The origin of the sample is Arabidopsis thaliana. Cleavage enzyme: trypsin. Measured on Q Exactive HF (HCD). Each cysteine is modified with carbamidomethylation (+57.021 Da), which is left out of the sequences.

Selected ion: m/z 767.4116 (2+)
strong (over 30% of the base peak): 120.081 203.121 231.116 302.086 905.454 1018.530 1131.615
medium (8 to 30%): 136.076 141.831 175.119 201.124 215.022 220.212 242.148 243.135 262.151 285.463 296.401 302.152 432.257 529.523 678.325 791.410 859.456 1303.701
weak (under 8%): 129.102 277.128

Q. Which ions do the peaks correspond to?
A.
m/z 175.119: y1
m/z 262.151: y2
m/z 432.257: y4
m/z 678.325: y6
m/z 791.410: y7
m/z 905.454: y8
m/z 1018.530: y9
m/z 1131.615: y10
m/z 1303.701: y12
m/z 231.116: b2
m/z 302.152: b3
m/z 203.121: a2
m/z 201.124: int IS

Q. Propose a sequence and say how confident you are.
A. MVATLLNLMDGISR, probability 0.99